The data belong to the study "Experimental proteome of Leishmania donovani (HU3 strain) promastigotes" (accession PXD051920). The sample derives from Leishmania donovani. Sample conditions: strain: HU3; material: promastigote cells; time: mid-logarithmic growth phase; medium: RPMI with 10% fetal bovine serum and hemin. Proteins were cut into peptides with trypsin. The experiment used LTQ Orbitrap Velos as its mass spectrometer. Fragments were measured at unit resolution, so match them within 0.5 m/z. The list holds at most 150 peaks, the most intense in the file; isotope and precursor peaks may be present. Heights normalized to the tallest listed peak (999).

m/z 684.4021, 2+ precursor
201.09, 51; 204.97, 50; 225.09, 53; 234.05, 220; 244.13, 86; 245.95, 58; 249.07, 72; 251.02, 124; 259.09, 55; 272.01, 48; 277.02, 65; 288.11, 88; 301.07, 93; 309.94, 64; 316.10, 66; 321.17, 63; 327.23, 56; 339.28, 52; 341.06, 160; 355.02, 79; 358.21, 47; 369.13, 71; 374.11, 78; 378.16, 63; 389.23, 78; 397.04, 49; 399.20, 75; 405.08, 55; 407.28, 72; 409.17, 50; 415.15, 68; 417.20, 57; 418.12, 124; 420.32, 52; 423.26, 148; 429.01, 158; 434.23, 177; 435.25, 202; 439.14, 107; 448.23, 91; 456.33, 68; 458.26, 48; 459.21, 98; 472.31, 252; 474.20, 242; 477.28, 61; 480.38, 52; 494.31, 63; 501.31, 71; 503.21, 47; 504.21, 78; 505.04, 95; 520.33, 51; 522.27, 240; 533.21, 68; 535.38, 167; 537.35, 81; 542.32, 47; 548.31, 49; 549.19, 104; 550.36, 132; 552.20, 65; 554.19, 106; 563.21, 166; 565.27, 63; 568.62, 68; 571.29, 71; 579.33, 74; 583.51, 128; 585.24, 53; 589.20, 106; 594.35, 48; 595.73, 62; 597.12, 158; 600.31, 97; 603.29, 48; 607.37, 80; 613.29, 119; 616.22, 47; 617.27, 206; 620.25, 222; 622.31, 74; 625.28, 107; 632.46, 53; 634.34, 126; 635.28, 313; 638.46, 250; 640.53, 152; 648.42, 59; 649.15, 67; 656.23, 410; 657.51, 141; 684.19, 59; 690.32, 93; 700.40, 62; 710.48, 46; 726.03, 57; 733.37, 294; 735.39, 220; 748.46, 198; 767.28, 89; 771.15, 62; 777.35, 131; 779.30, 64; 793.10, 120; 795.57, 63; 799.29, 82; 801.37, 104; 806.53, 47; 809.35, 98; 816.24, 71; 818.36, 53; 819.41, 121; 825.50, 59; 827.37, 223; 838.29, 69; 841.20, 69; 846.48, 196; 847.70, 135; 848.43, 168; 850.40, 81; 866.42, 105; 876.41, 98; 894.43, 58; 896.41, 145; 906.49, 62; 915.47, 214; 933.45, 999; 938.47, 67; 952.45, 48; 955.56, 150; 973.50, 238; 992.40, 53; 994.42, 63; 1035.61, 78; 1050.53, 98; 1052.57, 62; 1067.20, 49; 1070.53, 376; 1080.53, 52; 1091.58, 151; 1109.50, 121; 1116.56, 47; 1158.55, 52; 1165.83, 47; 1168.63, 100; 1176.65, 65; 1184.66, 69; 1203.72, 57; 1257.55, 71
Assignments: 234.05 -> y2+; 407.28 -> a4+; 434.23 -> y4+; 435.25 -> b4+; 494.31 -> a5+; 504.21 -> b5-H2O+; 522.27 -> b5+; 549.19 -> y5+; 603.29 -> y6-NH3+; 607.37 -> a6+; 617.27 -> b6-H2O+; 620.25 -> y6+; 635.28 -> b6+; 733.37 -> y7+; 748.46 -> b7+; 801.37 -> b8-H2O+; 819.41 -> b8+; 846.48 -> y8+; 915.47 -> y9-H2O+; 933.45 -> y9+; 1035.61 -> b10+; 1052.57 -> y10-H2O+; 1070.53 -> y10+; 1116.56 -> b11-H2O+; 1203.72 -> b12-H2O+
Putative peptide: AIIHSLLADTVSK (99%)
Formula: C61H106N16O19; Calculated monoisotopic mass: 1366.7820 Da; Precursor mass error: +5.6 ppm; Explained intensity: 29%; Bond coverage: 9 of 12; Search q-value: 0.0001; Observed mass: 1366.790 Da; Residues whose order the peaks leave open: A1-I3, S12-K13